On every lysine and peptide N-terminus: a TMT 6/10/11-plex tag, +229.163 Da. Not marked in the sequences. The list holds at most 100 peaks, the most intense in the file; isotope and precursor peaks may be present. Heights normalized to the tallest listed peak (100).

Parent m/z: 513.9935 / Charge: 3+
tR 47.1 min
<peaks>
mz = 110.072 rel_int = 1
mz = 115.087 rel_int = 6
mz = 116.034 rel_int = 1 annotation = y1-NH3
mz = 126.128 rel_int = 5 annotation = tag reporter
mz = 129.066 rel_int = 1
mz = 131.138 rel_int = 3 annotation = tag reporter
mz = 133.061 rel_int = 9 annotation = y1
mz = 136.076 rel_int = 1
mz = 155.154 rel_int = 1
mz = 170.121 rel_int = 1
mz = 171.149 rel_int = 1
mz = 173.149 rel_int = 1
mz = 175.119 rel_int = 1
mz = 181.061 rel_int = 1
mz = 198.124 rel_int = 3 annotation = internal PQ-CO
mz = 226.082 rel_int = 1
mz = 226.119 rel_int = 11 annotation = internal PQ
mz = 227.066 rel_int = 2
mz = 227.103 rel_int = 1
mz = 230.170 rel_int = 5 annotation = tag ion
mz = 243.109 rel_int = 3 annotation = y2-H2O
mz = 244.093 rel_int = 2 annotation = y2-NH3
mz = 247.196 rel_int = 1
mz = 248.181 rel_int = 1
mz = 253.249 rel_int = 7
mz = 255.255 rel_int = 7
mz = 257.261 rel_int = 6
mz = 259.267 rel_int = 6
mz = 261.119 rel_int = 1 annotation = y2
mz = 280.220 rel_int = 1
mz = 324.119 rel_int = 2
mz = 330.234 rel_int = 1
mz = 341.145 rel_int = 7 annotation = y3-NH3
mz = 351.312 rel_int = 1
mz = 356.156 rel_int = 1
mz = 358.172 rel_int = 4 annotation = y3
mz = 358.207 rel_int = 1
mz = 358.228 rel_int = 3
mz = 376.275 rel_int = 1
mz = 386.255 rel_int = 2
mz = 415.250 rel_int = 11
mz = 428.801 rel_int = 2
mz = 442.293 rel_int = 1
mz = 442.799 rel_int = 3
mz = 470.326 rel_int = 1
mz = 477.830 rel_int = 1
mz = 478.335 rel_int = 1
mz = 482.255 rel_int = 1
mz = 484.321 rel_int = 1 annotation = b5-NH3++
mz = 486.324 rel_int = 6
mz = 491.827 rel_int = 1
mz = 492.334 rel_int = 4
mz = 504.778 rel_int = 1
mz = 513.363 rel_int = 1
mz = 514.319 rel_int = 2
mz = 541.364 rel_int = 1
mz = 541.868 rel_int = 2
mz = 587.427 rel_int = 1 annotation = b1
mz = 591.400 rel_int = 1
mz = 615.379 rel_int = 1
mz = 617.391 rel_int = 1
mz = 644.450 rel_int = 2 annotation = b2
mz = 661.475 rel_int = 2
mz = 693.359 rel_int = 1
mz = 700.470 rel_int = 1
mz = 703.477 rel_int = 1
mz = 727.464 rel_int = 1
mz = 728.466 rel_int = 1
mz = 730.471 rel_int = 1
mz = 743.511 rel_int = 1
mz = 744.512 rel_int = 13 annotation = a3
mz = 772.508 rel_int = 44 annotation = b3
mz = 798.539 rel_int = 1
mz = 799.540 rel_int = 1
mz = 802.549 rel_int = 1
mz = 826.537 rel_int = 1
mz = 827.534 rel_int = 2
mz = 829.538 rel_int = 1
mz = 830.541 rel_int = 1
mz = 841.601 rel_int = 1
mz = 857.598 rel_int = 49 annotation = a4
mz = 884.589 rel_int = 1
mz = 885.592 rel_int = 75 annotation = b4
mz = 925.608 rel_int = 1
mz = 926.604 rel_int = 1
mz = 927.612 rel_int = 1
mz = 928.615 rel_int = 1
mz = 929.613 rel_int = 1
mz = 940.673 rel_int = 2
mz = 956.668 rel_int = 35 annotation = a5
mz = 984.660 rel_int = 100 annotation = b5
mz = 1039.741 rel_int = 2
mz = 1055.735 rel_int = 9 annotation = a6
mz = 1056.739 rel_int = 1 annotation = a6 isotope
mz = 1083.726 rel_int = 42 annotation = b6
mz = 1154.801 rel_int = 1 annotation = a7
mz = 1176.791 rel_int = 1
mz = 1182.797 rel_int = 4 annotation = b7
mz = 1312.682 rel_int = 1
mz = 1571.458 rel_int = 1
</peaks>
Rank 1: KGQLVVVPQN
P(correct): 99%
Not ruled out: n/a
Mods: only the fixed ones
Elemental formula: C64[13C]8H124N16[15N]2O18
Precursor error: +2.4 ppm
Share of listed intensity explained: 80%
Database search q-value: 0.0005
Peptide ends: one end was not made by the enzyme

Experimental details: The sample is from Lathyrus oleraceus subsp. oleraceus. Conditions of this sample: material: seed protein isolate. Proteins were subjected to digestion with trypsin. MS/MS acquired on Q Exactive.